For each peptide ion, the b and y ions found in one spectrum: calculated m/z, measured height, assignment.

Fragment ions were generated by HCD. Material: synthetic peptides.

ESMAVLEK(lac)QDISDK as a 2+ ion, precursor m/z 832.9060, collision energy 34
1448.730 = 4 "y12+", 1317.690 = 16 "y11+"
1246.652 = 33 "y10+", 1147.584 = 100 "y9+"
1034.500 = 54 "y8+", 905.457 = 49 "y7+"
760.355 = 2 "b7+", 705.341 = 26 "y6+"
659.348 = 2 "y11++", 631.312 = 3 "b6+"
577.283 = 32 "y5+", 574.296 = 2 "y9++"
518.228 = 8 "b5+", 462.256 = 27 "y4+"
453.232 = 3 "y7++", 419.159 = 33 "b4+"
349.172 = 47 "y3+", 348.122 = 34 "b3+"
262.140 = 14 "y2+", 217.082 = 21 "b2+"
147.113 = 14 "y1+"

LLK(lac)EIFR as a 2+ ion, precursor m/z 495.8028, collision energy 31
877.514 = 24 "y6+", 816.487 = 1 "b6+"
764.430 = 100 "y5+", 669.418 = 1 "b5+"
564.314 = 46 "y4+", 556.334 = 2 "b4+"
439.261 = 15 "y6++", 435.271 = 14 "y3+"
427.292 = 8 "b3+", 408.747 = 1 "b6++"
382.719 = 17 "y5++", 322.187 = 9 "y2+"
227.175 = 14 "b2+", 175.119 = 9 "y1+"

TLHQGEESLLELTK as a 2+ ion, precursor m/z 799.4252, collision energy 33
1246.652 = 27 "y11+", 1237.606 = 26 "b11+"
1118.594 = 52 "y10+", 1108.563 = 32 "b10+"
692.359 = 74 "y12++", 603.371 = 17 "y5+"
490.287 = 22 "y4+", 480.257 = 78 "b4+"
361.245 = 27 "y3+", 352.198 = 61 "b3+"
248.160 = 67 "y2+", 215.139 = 41 "b2+"
147.113 = 100 "y1+"

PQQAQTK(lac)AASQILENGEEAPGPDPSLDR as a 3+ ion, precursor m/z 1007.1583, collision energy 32
1582.698 = 1 "y15+", 1453.655 = 1 "y14+"
1339.612 = 16 "y13+", 1324.686 = 6 "b12+"
1298.130 = 3 "y24++", 1211.601 = 2 "b11+"
1153.548 = 4 "y11+", 1082.529 = 1 "b20++"
1024.506 = 12 "y10+", 996.511 = 1 "b9+"
953.469 = 100 "y9+", 925.474 = 18 "b8+"
869.442 = 7 "b16++", 856.416 = 6 "y8+"
854.437 = 8 "b7+", 848.395 = 3 "y16++"
799.394 = 5 "y7+", 727.331 = 1 "y14++"
719.388 = 5 "b13++", 670.310 = 7 "y13++"
662.846 = 11 "b12++", 606.304 = 3 "b11++"
587.315 = 34 "y5+", 553.273 = 8 "b5+"
512.757 = 11 "y10++", 498.759 = 8 "b9++"
477.238 = 48 "y9++", 463.241 = 12 "b8++"
427.722 = 7 "b7++", 425.214 = 6 "b4+"
403.230 = 5 "y3+", 400.201 = 7 "y7++"
354.177 = 7 "b3+", 290.146 = 3 "y2+"
226.119 = 7 "b2+", 175.119 = 25 "y1+"

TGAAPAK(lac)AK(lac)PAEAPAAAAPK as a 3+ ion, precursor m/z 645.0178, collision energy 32
1237.642 = 3 "b12+", 1193.652 = 6 "y12+"
1037.563 = 1 "b10+", 993.536 = 72 "y11+"
940.510 = 24 "b9+", 896.484 = 10 "y10+"
852.470 = 3 "y17++", 845.444 = 14 "b18++"
825.446 = 14 "y9+", 774.407 = 13 "b16++"
768.425 = 4 "y15++", 740.394 = 4 "b8+"
696.404 = 36 "y8+", 669.357 = 23 "b7+"
625.367 = 32 "y7+", 619.325 = 1 "b12++"
597.330 = 8 "y12++", 528.314 = 6 "y6+"
497.272 = 46 "y11++", 470.759 = 4 "b9++"
469.241 = 30 "b6+", 457.277 = 23 "y5+"
398.203 = 14 "b5+", 386.240 = 11 "y4+"
348.706 = 4 "y8++", 335.182 = 15 "b7++"
315.203 = 20 "y3+", 313.187 = 10 "y7++"
301.151 = 46 "b4+", 244.166 = 35 "y2+"
230.114 = 70 "b3+", 147.113 = 100 "y1+"

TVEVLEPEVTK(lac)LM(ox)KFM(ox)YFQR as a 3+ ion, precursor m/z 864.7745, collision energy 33
1557.808 = 27 "b13+", 1297.689 = 29 "b11+"
1145.573 = 60 "b18++", 961.481 = 19 "y14++"
843.455 = 20 "b14++", 429.234 = 17 "b4+"
330.166 = 19 "b3+", 201.123 = 23 "b2+"
175.119 = 100 "y1+"

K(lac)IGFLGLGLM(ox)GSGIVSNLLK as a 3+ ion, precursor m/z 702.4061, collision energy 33
987.583 = 100 "y10+", 971.592 = 22 "b9+"
858.508 = 60 "b8+", 843.530 = 24 "y8+"
786.508 = 21 "y7+", 688.403 = 22 "b6+"
673.424 = 54 "y6+", 574.356 = 30 "y5+"
371.229 = 56 "b3+", 314.207 = 32 "b2+"
260.197 = 52 "y2+", 147.113 = 56 "y1+"

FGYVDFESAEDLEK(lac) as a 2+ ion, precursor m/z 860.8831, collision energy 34
1573.690 = 5 "y13+", 1353.606 = 39 "y11+"
1254.537 = 100 "y10+", 1139.510 = 57 "y9+"
992.442 = 45 "y8+", 863.399 = 71 "y7+"
776.367 = 22 "y6+", 729.324 = 5 "b6+"
705.330 = 16 "y5+", 582.256 = 10 "b5+"
576.288 = 18 "y4+", 467.229 = 8 "b4+"
461.261 = 17 "y3+", 368.160 = 97 "b3+"
348.177 = 6 "y2+", 219.134 = 5 "y1+"
205.097 = 40 "b2+"

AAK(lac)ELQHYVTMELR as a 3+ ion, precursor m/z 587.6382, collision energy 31
1176.583 = 8 "y9+", 1048.524 = 25 "y8+"
1013.505 = 2 "b8+", 911.466 = 98 "y7+"
845.435 = 44 "y13++", 809.917 = 50 "y12++"
748.402 = 97 "y6+", 709.858 = 82 "y11++"
649.334 = 100 "y5+", 645.337 = 46 "y10++"
585.324 = 12 "b5+", 548.286 = 35 "y4+"
524.766 = 53 "y8++", 507.256 = 2 "b8++"
472.240 = 25 "b4+", 456.236 = 7 "y7++"
425.725 = 27 "b7++", 417.246 = 17 "y3+"
343.198 = 82 "b3+", 288.203 = 85 "y2+"
209.126 = 10 "y3++", 175.119 = 99 "y1+"
143.081 = 88 "b2+"

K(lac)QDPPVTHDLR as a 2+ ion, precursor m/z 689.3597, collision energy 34
1177.596 = 3 "y10+", 1090.516 = 2 "b9+"
1049.537 = 12 "y9+", 934.510 = 100 "y8+"
837.458 = 19 "y7+", 740.405 = 4 "y6+"
737.383 = 1 "b6+", 641.337 = 11 "y5+"
540.289 = 4 "y4+", 467.759 = 27 "y8++"
444.209 = 22 "b3+", 419.233 = 9 "y7++"
403.230 = 4 "y3+", 329.182 = 19 "b2+"
288.203 = 39 "y2+", 175.119 = 15 "y1+"

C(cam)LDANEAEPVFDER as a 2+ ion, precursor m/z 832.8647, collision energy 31
1504.691 = 2 "y13+", 1391.607 = 20 "y12+"
1276.580 = 23 "y11+", 1205.543 = 35 "y10+"
1099.472 = 1 "b10+", 1091.500 = 24 "y9+"
962.458 = 64 "y8+", 903.351 = 2 "b8+"
891.421 = 37 "y7+", 774.309 = 2 "b7+"
762.378 = 100 "y6+", 752.849 = 1 "y13++"
703.272 = 8 "b6+", 696.307 = 1 "y12++"
665.325 = 4 "y5+", 574.229 = 8 "b5+"
566.257 = 19 "y4+", 546.254 = 1 "y9++"
460.186 = 13 "b4+", 419.188 = 12 "y3+"
389.149 = 69 "b3+", 304.162 = 79 "y2+"
274.122 = 38 "b2+", 175.119 = 33 "y1+"

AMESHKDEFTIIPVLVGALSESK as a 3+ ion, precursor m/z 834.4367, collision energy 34
1402.667 = 15 "b12+", 1289.583 = 15 "b11+"
1212.720 = 10 "y12+", 1176.499 = 15 "b10+"
1099.636 = 100 "y11+", 1075.451 = 11 "b9+"
1002.583 = 8 "y10+", 928.383 = 9 "b8+"
903.515 = 36 "y9+", 799.340 = 5 "b7+"
790.430 = 42 "y8+", 691.362 = 44 "y7+"
684.313 = 6 "b6+", 645.295 = 12 "b11++"
634.341 = 7 "y6+", 588.753 = 12 "b10++"
563.304 = 7 "y5+", 556.218 = 5 "b5+"
550.322 = 10 "y11++", 450.219 = 11 "y4+"
332.127 = 5 "b3+", 234.145 = 11 "y2+"
203.085 = 11 "b2+", 147.113 = 13 "y1+"

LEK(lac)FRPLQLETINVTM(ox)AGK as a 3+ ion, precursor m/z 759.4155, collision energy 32
1540.873 = 3 "b12+", 1427.789 = 20 "b11+"
1326.742 = 23 "b10+", 1320.683 = 15 "y12+"
1197.699 = 13 "b9+", 1192.624 = 12 "y11+"
1084.615 = 39 "b8+", 1082.078 = 3 "y18++"
1079.540 = 26 "y10+", 1017.556 = 34 "y17++"
956.556 = 13 "b7+", 917.498 = 32 "y16++"
849.450 = 32 "y8+", 843.472 = 1 "b6+"
770.940 = 8 "b12++", 746.420 = 41 "b5+"
736.366 = 76 "y7+", 714.398 = 17 "b11++"
663.874 = 34 "b10++", 622.323 = 19 "y6+"
599.353 = 26 "b9++", 590.318 = 2 "b4+"
542.811 = 62 "b8++", 523.254 = 46 "y5+"
478.782 = 1 "b7++", 443.250 = 39 "b3+"
422.207 = 20 "y4+", 373.713 = 8 "b5++"
275.171 = 23 "y3+", 262.131 = 8 "y5++"
243.134 = 100 "b2+", 204.134 = 14 "y2+"
147.113 = 86 "y1+"